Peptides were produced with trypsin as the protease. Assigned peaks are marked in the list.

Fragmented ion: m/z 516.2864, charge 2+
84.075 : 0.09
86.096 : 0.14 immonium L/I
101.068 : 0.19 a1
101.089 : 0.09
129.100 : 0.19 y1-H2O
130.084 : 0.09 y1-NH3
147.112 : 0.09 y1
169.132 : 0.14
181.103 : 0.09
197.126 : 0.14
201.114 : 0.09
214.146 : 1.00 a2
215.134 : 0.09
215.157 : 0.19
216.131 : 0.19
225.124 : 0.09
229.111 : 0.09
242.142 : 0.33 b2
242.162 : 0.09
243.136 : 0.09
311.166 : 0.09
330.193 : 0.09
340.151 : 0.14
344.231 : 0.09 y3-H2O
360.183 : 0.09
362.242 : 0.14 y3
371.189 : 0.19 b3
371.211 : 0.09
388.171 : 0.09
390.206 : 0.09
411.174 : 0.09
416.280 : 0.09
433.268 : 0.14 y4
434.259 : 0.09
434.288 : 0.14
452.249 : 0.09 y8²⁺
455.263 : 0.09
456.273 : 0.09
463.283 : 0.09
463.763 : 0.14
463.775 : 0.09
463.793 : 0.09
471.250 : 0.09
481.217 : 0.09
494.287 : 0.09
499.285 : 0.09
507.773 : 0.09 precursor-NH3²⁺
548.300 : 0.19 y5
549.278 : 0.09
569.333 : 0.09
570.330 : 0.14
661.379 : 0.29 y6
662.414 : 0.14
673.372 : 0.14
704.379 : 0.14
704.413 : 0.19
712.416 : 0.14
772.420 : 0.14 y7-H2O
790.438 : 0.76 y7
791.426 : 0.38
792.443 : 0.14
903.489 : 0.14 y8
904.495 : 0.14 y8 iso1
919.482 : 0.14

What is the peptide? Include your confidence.
[+57.0215]-ALEIDASKK, probability 0.85

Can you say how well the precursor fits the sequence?
A theoretical m/z of 516.2902 puts the error at -7.4 ppm.

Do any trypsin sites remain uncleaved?
1, located after K8.